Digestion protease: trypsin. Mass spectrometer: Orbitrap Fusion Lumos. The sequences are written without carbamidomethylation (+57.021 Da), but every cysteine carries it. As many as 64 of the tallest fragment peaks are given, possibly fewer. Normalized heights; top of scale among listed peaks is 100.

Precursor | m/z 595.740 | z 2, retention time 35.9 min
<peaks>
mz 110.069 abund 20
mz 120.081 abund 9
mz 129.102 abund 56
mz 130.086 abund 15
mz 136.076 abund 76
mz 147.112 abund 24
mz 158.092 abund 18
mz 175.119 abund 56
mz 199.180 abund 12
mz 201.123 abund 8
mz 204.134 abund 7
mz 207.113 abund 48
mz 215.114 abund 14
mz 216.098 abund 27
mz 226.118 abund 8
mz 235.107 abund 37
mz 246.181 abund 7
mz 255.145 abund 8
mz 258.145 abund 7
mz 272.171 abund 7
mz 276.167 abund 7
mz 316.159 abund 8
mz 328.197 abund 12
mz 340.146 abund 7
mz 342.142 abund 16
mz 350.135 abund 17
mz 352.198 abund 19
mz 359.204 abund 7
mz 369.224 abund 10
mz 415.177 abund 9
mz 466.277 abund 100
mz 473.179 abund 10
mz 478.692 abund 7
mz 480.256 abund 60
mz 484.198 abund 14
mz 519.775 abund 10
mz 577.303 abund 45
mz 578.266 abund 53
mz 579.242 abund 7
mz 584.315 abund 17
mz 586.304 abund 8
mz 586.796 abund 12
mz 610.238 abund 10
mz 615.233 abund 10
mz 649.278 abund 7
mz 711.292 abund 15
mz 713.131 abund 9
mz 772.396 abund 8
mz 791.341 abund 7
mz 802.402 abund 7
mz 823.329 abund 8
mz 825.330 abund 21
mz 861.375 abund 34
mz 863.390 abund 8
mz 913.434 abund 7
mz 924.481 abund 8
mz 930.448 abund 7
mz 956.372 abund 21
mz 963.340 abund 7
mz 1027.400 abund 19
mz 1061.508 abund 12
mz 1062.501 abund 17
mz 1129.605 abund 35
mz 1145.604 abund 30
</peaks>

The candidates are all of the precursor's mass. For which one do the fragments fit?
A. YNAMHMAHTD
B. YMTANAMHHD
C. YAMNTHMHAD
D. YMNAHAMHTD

C
b and y ions matched: 4 for A, 2 for B, 9 for C and 4 for D.

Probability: 0.99
What each peak is: 110.069 = H immonium; 136.076 = Y immonium; 207.113 = a2; 235.107 = b2; 340.146 = int(MHA); 342.142 = y3; 473.179 = y4; 478.692 = y8^2+; 484.198 = int(MNTH); 610.238 = y5; 711.292 = y6; 825.330 = y7; 956.372 = y8; 1027.400 = y9